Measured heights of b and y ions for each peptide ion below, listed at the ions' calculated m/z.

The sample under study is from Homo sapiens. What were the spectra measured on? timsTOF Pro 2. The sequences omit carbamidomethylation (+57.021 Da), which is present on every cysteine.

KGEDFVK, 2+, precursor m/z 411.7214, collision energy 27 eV
315.166|774 <b3>
393.250|208 <y3>
430.193|875 <b4>
508.277|649 <y4>
577.262|560 <b5>
637.319|333 <y5>
676.330|857 <b6>
694.341|1000 <y6>

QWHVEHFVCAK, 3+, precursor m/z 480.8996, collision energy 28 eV
378.181|1000 <y3>
381.192|588 <y6++>
445.713|894 <y7++>
452.204|788 <b3>
477.249|659 <y4>
563.777|765 <y9++>
624.317|753 <y5>
680.315|459 <b5>
761.376|729 <y6>
989.487|341 <y8>

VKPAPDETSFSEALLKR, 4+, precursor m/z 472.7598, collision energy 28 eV
416.298|162 <y3>
529.382|206 <y4>
600.419|1000 <y5>
608.340|574 <b6>
816.494|353 <y7>
1280.684|353 <y11>

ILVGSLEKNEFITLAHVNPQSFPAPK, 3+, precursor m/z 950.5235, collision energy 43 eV
244.166|411 <y2>
315.203|116 <y3>
326.244|568 <b3>
412.255|505 <y4>
470.297|274 <b5>
559.324|253 <y5>
611.322|1000 <y11++>
646.356|126 <y6>
646.841|642 <y12++>
672.382|105 <b12++>
712.424|232 <b7>
871.467|568 <y8>
883.496|716 <b16++>
985.510|242 <y9>
1005.526|284 <y18++>
1069.573|790 <y19++>
1083.604|295 <b10>
1084.579|126 <y10>
1134.095|116 <y20++>
1190.637|432 <y21++>
1219.658|621 <b22++>
1221.637|253 <y11>
1230.673|105 <b11>
1234.153|274 <y22++>
1262.663|358 <y23++>
1303.703|600 <b24++>
1312.198|537 <y24++>
1405.759|116 <y13>

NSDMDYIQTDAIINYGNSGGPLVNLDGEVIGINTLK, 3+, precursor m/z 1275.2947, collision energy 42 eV
475.287|400 <y4>
645.393|673 <y6>
726.240|818 <b6>
758.477|764 <y7>
839.324|1000 <b7>
1115.589|836 <y22++>
1172.611|436 <y23++>
1229.153|709 <y24++>
1254.494|436 <b11>
1367.578|182 <b12>
1385.763|982 <y13>
1480.662|200 <b13>

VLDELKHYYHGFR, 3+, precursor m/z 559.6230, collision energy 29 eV
379.209|207 <y3>
490.230|1000 <y7++>
516.268|511 <y4>
554.278|355 <y8++>
610.820|504 <y9++>
678.341|437 <b11++>
679.331|274 <y5>
732.855|570 <y11++>
789.397|178 <y12++>
842.394|163 <y6>
979.453|363 <y7>
1107.548|230 <y8>

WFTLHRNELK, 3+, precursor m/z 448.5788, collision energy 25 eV
330.195|471 <y5++>
398.725|115 <y6++>
421.227|506 <b6++>
503.282|1000 <y4>
579.325|138 <y9++>
599.312|908 <b9++>
659.383|149 <y5>
796.442|425 <y6>
841.447|276 <b6>

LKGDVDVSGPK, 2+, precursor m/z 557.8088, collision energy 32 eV
299.208|320 <b3>
301.187|352 <y3>
388.219|680 <y4>
414.235|359 <b4>
487.287|867 <y5>
602.314|289 <y6>
701.383|352 <y7>
816.410|273 <y8>
873.431|1000 <y9>
1001.526|289 <y10>

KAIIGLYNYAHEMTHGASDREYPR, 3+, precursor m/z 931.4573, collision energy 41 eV
313.223|493 <b3>
360.693|425 <y5++>
426.307|685 <b4>
435.235|1000 <y3>
525.752|671 <y9++>
596.413|507 <b6>
644.805|397 <y11++>
1017.448|315 <y17++>
1036.583|753 <b9>
1098.979|356 <y18++>
1107.620|151 <b10>
1155.521|301 <y19++>
1179.568|151 <b21++>
1184.032|781 <y20++>
1240.574|863 <y21++>

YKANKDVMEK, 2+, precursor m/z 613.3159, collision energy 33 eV
363.203|1000 <b3>
407.196|529 <y3>
506.264|886 <y4>
749.386|357 <y6>
934.466|414 <y8>
950.476|371 <b8>

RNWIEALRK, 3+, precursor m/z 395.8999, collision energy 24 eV
271.151|287 <b2>
303.214|231 <y2>
416.298|259 <y3>
457.231|1000 <b3>
487.335|500 <y4>
570.315|333 <b4>
616.378|213 <y5>
699.357|278 <b5>
729.462|93 <y6>
915.541|315 <y7>

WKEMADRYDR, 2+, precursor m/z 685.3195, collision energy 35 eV
444.224|448 <b3>
453.209|402 <y3>
575.265|126 <b4>
609.310|1000 <y4>
646.302|115 <b5>
724.337|264 <y5>
761.329|115 <b6>
926.415|287 <y7>
1195.520|471 <b9>